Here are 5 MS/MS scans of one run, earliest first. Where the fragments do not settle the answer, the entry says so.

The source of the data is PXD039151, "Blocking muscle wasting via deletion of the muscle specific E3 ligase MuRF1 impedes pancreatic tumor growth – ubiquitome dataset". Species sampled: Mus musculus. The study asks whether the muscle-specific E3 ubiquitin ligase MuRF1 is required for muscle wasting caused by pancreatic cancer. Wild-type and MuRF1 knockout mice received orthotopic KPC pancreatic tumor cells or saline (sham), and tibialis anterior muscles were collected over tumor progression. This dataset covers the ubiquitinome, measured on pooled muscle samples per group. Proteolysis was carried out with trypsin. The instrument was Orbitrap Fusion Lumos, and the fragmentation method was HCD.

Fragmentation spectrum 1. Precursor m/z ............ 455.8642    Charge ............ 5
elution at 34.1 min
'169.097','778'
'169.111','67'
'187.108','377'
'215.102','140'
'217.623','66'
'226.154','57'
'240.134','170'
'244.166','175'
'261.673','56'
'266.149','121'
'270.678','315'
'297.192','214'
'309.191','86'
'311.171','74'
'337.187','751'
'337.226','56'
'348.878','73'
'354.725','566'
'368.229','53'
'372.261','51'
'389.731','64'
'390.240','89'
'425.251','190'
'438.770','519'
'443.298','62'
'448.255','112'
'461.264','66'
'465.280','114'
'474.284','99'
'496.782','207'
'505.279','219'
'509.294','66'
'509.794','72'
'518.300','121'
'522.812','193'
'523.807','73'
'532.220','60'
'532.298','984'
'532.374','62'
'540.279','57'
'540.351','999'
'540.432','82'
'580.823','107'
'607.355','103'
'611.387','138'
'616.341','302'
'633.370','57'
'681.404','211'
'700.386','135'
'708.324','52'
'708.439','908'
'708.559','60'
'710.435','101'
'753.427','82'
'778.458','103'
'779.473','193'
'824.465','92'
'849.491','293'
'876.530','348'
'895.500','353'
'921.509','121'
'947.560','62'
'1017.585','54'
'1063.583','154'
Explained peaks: 540.35 y5 | 532.30 b10^2+ | 708.44 y7 | 169.10 internal PA | 337.19 internal APAP | 354.73 y7^2+ | 438.77 y9^2+ | 187.11 a2 | 895.50 b8 | 876.53 y9 | 270.68 y5^2+ | 616.34 b12^2+ | 505.28 internal PAPAPA | 297.19 internal KPA | 496.78 b9^2+ | 522.81 y11^2+ | 779.47 y8 | 244.17 y2 | 240.13 internal PAA | 1063.58 b10 | 215.10 b2 | 611.39 y6 | 700.39 b14^2+ | 266.15 internal PAP | 465.28 internal PAPAK | 448.26 b8^2+ | 580.82 b11^2+ | 474.28 y10^2+ | 824.47 b7 | 390.24 y8^2+ | 753.43 b6 | 311.17 internal PAAA | 348.88 y11^3+ | 443.30 y4 | 947.56 y10 | 226.15 y2-H2O | 368.23 internal KPAA | 372.26 y3
ID: DVK[GG]KPAAAPAPAPAPAPAPAKPK
Reliability: likely
Alternatives: DVKK[GG]PAAAPAPAPAPAPAPAKPK, unlikely

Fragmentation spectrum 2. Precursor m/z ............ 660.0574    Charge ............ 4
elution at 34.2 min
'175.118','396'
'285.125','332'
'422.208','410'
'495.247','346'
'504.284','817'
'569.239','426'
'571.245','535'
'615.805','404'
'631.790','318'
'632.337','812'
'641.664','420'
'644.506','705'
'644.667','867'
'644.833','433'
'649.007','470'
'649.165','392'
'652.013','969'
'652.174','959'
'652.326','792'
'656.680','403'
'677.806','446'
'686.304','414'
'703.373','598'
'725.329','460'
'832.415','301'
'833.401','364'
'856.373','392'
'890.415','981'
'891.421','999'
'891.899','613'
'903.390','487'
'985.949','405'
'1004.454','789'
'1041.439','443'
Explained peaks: 891.42 y15^2+ | 504.28 y3 | 632.34 y4 | 1004.45 y8 | 703.37 y5 | 903.39 b17^2+ | 725.33 b7 | 1041.44 b10 | 569.24 b5 | 686.30 b13^2+ | 422.21 b4 | 175.12 y1 | 856.37 b8 | 285.13 b5^2+ | 832.42 y6
ID: HQGVM[Oxidation]VGMGQKDSYVGDEAQSK[GG]R
Reliability: probable
Mods: oxidation on M5 and a diglycine remnant of ubiquitin on K22; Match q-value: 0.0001

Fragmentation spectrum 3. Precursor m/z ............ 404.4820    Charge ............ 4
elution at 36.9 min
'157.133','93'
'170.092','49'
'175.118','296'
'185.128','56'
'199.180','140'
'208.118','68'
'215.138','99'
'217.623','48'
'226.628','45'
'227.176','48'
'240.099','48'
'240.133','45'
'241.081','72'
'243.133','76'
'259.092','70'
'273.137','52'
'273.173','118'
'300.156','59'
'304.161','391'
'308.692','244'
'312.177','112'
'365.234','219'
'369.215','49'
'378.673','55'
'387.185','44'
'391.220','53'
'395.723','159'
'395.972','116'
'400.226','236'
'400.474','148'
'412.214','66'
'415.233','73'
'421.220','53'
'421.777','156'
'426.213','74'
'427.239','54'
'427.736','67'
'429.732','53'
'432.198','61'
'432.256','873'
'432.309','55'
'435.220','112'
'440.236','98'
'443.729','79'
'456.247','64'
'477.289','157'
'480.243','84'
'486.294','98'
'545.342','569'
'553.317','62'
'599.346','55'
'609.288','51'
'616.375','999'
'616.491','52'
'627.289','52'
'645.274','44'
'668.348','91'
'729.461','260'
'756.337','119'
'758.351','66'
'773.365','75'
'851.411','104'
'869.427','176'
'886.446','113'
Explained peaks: 616.38 y5 | 432.26 y3 | 545.34 y4 | 304.16 y2 | 175.12 y1 | 729.46 y6 | 308.69 y5^2+ | 400.23 prec-NH3^4+ | 365.23 y6^2+ | 869.43 b7-NH3 | 477.29 y8-H2O^2+ | 421.78 y7^2+ | 400.47 prec-NH3^4+ 13C | 199.18 internal LI-CO | 756.34 b6-NH3 | 273.17 y4^2+ | 886.45 b7 | 435.22 b7-NH3^2+ | 215.14 internal EL-CO | 486.29 y8^2+ | 157.13 internal IA-CO | 443.73 b7^2+ | 243.13 internal EL | 773.37 b6 | 415.23 y3-NH3 | 241.08 internal EE-H2O | 259.09 internal EE | 208.12 y3-NH3^2+ | 185.13 internal IA | 599.35 y5-NH3 | 378.67 b6-NH3^2+ | 369.22 b3-NH3 | 227.18 internal LI | 387.19 b6^2+
ID: KKEEEELIALKER
Reliability: confident
Mods: none; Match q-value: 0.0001

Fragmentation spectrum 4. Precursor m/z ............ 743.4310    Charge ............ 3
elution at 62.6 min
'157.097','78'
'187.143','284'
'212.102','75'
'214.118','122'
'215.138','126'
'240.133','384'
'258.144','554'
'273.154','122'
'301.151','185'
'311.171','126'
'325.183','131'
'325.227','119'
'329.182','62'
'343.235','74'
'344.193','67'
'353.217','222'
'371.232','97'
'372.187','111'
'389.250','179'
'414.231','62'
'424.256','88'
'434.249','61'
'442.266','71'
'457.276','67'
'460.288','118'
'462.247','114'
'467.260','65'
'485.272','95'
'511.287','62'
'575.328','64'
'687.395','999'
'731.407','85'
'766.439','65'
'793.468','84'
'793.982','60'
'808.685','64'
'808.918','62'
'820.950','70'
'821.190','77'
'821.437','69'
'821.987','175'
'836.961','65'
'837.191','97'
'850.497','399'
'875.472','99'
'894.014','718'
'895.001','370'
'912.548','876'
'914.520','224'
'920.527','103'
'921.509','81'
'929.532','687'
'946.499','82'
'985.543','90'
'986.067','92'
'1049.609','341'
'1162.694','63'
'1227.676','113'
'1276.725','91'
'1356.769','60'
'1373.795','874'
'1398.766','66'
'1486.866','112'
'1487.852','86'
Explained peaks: 687.40 y11^2+ | 912.55 y7 | 1373.80 y11 | 894.01 y16^2+ | 929.53 y17^2+ | 258.14 b3 | 850.50 y15^2+ | 240.13 b3-H2O | 1049.61 y8 | 187.14 internal TI-CO | 353.22 b4-H2O | 301.15 internal SGGV | 389.25 y2 | 821.99 y14^2+ | 215.14 internal TI | 214.12 internal GGV | 460.29 y3 | 462.25 internal PNIH | 1486.87 y12 | 920.53 b19^2+ | 371.23 b4 | 986.07 y18^2+ | 1276.73 y10 | 424.26 b5-H2O | 793.47 y13^2+ | 157.10 b2 | 212.10 internal PN | 343.24 a4 | 442.27 b5 | 1162.69 y9 | 511.29 b6-H2O | 329.18 internal IASG | 1356.77 y11-NH3
ID: GVTIASGGVLPNIHPELLAK[GG]K
Reliability: confident
Mods: a diglycine remnant of ubiquitin on K20; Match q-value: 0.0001

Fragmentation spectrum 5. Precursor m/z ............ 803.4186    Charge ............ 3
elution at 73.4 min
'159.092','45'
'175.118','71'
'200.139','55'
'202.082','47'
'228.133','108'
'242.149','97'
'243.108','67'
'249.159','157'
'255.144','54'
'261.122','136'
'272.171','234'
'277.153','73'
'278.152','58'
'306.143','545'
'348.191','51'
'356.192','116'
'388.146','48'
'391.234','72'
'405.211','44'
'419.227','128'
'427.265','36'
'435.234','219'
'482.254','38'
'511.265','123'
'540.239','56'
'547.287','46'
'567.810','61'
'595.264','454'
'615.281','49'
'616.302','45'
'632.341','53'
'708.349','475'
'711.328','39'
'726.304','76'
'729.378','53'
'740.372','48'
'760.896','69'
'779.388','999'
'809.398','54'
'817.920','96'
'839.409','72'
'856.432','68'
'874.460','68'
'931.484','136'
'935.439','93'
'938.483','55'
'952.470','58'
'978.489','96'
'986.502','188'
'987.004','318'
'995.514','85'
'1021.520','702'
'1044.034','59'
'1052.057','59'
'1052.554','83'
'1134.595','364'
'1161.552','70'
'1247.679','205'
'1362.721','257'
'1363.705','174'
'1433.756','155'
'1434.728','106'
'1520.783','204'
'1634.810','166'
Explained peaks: 779.39 y6 | 1021.52 y7 | 306.14 b3 | 708.35 y5 | 595.26 y4 | 1134.60 y8 | 987.00 y16-NH3^2+ | 1362.72 y10 | 272.17 y2 | 435.23 y3 | 1247.68 y9 | 1520.78 y12 | 986.50 y16-H2O^2+ | 1634.81 y13 | 249.16 internal YL-CO | 1433.76 y11 | 261.12 internal YP | 931.48 y15^2+ | 419.23 b4 | 511.27 y7^2+ | 356.19 internal LQN | 228.13 internal NL | 242.15 internal LQ | 978.49 b17-H2O^2+ | 817.92 y13^2+ | 995.51 y16^2+ | 1052.55 y17^2+ 13C | 277.15 internal YL | 391.23 a4 | 175.12 y1 | 1161.55 b11 | 760.90 y12^2+ | 874.46 y14^2+ | 243.11 internal QN | 567.81 y8^2+ | 1052.06 y17^2+ | 278.15 a3 | 200.14 internal NL-CO | 255.14 y2-NH3 | 809.40 y13-NH3^2+ | 348.19 internal AYL | 388.15 internal NSAD | 202.08 internal NS | 547.29 b5 | 405.21 internal YLQ | 427.27 internal LK[GG]A
ID: AAYLQNLNSADLLK[GG]ALC[Carbamidomethyl]YPR
Reliability: confident
Mods: a diglycine remnant of ubiquitin on K14 and carbamidomethylation on C17; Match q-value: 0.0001